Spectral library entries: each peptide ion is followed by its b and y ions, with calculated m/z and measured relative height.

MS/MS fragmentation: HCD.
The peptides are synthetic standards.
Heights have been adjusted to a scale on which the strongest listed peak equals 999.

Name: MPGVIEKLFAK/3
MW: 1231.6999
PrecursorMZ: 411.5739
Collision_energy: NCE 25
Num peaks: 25
147.1128 27 y1+
218.1499 21 y2+
229.1005 7 b2+
239.6548 4 y4++
286.1220 2 b3+
303.7023 5 y5++
365.2183 29 y3+
368.2236 123 y6++
385.1904 6 b4+
424.7657 23 y7++
434.7517 1 b8++
474.2999 20 y8++
478.3024 29 y4+
498.2745 5 b5+
502.8106 108 y9++
508.2859 1 b9++
551.3370 999 y10++
606.3973 28 y5+
627.3171 3 b6+
735.4399 46 y6+
755.4120 2 b7+
848.5240 55 y7+
868.4961 1 b8+
947.5924 12 y8+
1004.6139 27 y9+

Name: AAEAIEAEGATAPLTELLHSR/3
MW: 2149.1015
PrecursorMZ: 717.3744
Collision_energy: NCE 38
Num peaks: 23
143.0815 409 b2+
175.1190 127 y1+
262.1510 83 y2+
272.1241 632 b3+
313.1927 31 y5++
343.1612 376 b4+
399.2099 186 y3+
456.2453 29 b5+
484.7798 21 y8++
512.2939 146 y4+
533.3062 209 y9++
585.2878 32 b6+
619.3486 21 y11++
625.3780 153 y5+
754.4206 95 y6+
855.4683 271 y7+
904.4811 27 y17++
968.5524 103 y8+
1065.6051 999 y9+
1136.6422 230 y10+
1237.6899 182 y11+
1308.7271 42 y12+
1365.7485 94 y13+

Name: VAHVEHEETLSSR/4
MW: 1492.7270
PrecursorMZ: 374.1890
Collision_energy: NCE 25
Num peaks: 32
154.5895 2 b3++
171.1128 24 b2+
175.0951 40 y3++
175.1190 93 y1+
231.6372 8 y4++
262.1510 209 y2+
308.1717 74 b3+
311.1471 13 b8+++
337.1745 37 b6++
344.8297 32 b9+++
349.1830 999 y3+
396.1948 3 y10+++
401.6957 117 b7++
407.2401 18 b4+
411.5350 2 b11+++
441.8811 14 y11+++
462.2671 49 y4+
465.5602 34 y12+++
466.2170 407 b8++
479.7331 7 y8++
516.7409 407 b9++
536.2827 22 b5+
544.2543 4 y9++
563.3148 17 y5+
573.2829 7 b10++
593.7886 13 y10++
673.3416 40 b6+
692.3574 5 y6+
802.3842 14 b7+
821.4000 1 y7+
931.4268 24 b8+
1032.4745 9 b9+

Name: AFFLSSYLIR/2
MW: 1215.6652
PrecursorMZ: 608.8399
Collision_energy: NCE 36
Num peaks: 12
175.1190 190 y1+
219.1128 544 b2+
288.2030 40 y2+
366.1812 182 b3+
401.2871 46 y3+
479.2653 7 b4+
564.3504 100 y4+
651.3824 358 y5+
738.4145 999 y6+
851.4985 496 y7+
998.5670 452 y8+
1145.6354 8 y9+

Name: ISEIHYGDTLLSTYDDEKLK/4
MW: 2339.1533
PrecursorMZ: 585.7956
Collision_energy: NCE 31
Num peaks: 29
130.1021 78 y3+++
147.1128 687 y1+
201.1234 623 b2+
260.1969 247 y2+
388.2918 125 y3+
455.7295 295 y7++
506.2533 431 y8++
508.7378 342 b9++
517.3344 104 y4+
549.7693 623 y9++
565.2798 279 b10++
580.3090 538 b5+
606.3113 357 y10++
632.3614 262 y5+
694.3285 144 b18+++
713.3772 249 y12++
715.8618 286 b13++
743.0303 552 y19+++
743.3723 885 b6+
747.3883 946 y6+
799.4014 176 y14++
800.3937 159 b7+
880.9331 164 y15++
910.4517 673 y7+
1011.4993 470 y8+
1016.4683 999 b9+
1098.5314 676 y9+
1129.5524 293 b10+
1211.6154 162 y10+

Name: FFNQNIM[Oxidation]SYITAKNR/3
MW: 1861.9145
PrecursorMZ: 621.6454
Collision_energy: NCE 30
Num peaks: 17
175.1190 334 y1+
289.1619 124 y2+
295.1441 322 b2+
295.1745 98 y5++
417.2568 150 y3+
488.2939 133 y4+
550.2819 181 y9++
589.3416 989 y5+
606.8239 124 y10++
663.8453 668 y11++
702.4257 511 y6+
727.8746 139 y12++
784.8961 999 y13++
858.4303 323 y14++
865.4890 139 y7+
952.5211 437 y8+
1099.5564 363 y9+

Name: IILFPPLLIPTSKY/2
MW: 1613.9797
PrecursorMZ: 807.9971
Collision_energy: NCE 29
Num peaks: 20
227.1754 547 b2+
310.1761 17 y2+
340.2595 580 b3+
397.2082 12 y3+
487.3279 68 b4+
516.3104 20 y9++
564.8368 628 y10++
584.3807 16 b5+
595.3086 334 y5+
638.3710 35 y11++
681.4334 40 b6+
708.3926 40 y6+
794.5175 38 b7+
821.4767 28 y7+
907.6016 27 b8+
1020.6856 34 b9+
1031.6135 138 y9+
1128.6664 999 y10+
1275.7347 162 y11+
1388.8188 88 y12+